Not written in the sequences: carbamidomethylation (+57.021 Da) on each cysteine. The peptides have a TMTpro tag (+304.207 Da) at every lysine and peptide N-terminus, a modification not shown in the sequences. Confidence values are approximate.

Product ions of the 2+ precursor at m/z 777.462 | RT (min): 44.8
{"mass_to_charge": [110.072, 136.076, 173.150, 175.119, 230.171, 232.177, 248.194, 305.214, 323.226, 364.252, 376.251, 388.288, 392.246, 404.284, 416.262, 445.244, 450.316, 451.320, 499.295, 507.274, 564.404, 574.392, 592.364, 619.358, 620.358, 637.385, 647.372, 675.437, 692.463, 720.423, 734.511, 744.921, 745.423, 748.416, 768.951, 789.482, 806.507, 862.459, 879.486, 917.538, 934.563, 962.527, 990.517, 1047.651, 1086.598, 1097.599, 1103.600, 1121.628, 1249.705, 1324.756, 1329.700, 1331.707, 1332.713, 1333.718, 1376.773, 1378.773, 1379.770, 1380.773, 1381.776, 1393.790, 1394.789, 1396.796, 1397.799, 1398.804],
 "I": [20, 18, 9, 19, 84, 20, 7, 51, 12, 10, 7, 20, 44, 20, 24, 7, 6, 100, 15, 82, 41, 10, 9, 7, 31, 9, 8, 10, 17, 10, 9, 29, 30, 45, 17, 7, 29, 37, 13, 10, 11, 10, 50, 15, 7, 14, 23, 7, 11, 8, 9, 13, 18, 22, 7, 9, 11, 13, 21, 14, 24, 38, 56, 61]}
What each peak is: 451.320 [y1 +K], 564.404 [y2 +L], 692.463 [y3 +Q], 806.507 [y4 +N], 934.563 [y5 +Q], 1047.651 [y6 +L], 392.246 [b1 +S], 507.274 [b2 +D], 620.358 [b3 +L], 748.416 [b4 +Q], 862.459 [b5 +N], 990.517 [b6 +Q], 1103.600 [b7 +L], 675.437 [y3-17], 789.482 [y4-17], 917.538 [y5-17], 364.252 [a1], 592.364 [a3], 720.423 [a4], 962.527 [a6], 768.951 [parent-17^2], 305.214 [cleaved tag]
Proposed sequence: SDLQNQLK (prob. 0.99)
Theoretical neutral mass: 1552.9070 Da
Intensity explained: 46%
Backbone bonds with an ion: 7 of 7
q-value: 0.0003
Neutral mass: 1552.909 Da
Residues the ladder does not order: none

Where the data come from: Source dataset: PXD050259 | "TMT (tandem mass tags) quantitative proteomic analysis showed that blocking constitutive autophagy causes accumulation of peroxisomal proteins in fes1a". The sample was sourced from Arabidopsis thaliana. Sample details: material: seedlings; medium: MS solid medium. The proteins were cleaved with trypsin. Measured on Q Exactive HF (HCD).